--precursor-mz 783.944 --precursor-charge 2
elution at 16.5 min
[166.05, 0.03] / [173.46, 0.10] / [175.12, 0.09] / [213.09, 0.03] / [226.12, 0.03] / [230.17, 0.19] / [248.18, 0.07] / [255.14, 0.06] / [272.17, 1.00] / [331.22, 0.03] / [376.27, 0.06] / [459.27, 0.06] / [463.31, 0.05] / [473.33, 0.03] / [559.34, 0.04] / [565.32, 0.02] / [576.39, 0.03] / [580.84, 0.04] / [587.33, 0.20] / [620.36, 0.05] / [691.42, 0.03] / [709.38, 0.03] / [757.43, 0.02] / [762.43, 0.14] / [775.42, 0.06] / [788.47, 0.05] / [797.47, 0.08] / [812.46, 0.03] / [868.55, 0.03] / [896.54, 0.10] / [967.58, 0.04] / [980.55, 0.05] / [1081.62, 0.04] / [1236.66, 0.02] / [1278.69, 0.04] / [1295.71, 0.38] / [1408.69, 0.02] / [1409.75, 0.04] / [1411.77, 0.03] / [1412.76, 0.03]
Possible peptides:
* (+229.16)-TGAQPLVANVDPR (confidence 0.99)
Share of listed intensity explained: 71%
Bonds covered: 9 of 12
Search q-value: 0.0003
Source protein: Polynucleotide 5'-hydroxyl-kinase GRC3 (CLP1, G0S6Z7)
Precursor neutral mass: 1565.873 Da
Peak labels: 175.12: y(1)+; 213.09: internal DP; 226.12: internal QP; 230.17: cleaved tag; 255.14: y(2)-NH3+; 272.17: y(2)+; 331.22: b(1)+; 459.27: b(3)+; 559.34: a(4)+; 587.33: b(4)+; 797.47: b(6)+; 868.55: a(7)+; 896.54: b(7)+; 967.58: b(8)+; 980.55: y(9)+; 1081.62: b(9)+; 1236.66: y(12)+; 1278.69: b(11)-NH3+; 1295.71: b(11)+

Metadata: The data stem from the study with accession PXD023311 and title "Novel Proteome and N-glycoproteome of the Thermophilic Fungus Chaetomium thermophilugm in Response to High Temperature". Sample organism: Thermochaetoides thermophila. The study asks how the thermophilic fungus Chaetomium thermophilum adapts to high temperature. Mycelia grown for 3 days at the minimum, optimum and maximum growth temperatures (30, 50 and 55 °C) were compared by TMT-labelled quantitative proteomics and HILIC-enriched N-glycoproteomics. Experimental condition: strain: CGMCC 3.17990; material: mycelium; medium: CCM medium; time: 3 days growth; temperature: 30, 50 and 55 °C mixed in one TMT set; fraction: 4. Digestion enzyme: trypsin. Mass spectrometer: Q Exactive Plus. Fragmentation method: HCD.